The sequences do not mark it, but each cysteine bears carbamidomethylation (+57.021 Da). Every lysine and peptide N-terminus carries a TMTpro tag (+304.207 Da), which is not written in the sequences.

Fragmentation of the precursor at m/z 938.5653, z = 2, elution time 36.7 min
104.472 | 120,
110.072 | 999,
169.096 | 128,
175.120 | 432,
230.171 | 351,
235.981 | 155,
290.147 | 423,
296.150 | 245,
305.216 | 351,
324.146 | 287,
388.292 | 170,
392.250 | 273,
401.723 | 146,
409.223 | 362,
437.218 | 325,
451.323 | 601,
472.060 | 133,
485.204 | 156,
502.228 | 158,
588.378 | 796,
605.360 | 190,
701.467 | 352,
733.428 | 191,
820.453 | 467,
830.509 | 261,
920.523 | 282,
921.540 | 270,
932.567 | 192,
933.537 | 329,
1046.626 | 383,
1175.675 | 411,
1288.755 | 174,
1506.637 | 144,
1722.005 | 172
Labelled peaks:
ion	m/z
imm(H)	110.072
cleaved tag	305.216
b1	392.250
y1	451.323
y2	588.378
b3	605.360
y3	701.467
b4	733.428
b5	820.453
y4	830.509
b6	933.537
b7	1046.626
b8	1175.675
b9	1288.755
Shortlist:
  SVNQSLLELHK, probability 99%
Mods: only the fixed ones
Calculated mass: 1875.1075 Da
Explained intensity: 55%
Bond coverage: 9 of 10
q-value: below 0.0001
Protein match: Ferritin heavy chain (Fth1, P09528)
Neutral mass: 1875.116 Da

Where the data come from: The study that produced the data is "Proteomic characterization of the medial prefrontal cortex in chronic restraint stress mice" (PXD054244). The sample is from Mus musculus. Sample details: material: medial prefrontal cortex. The sample was digested using trypsin. The peptides were measured on Orbitrap Fusion Lumos.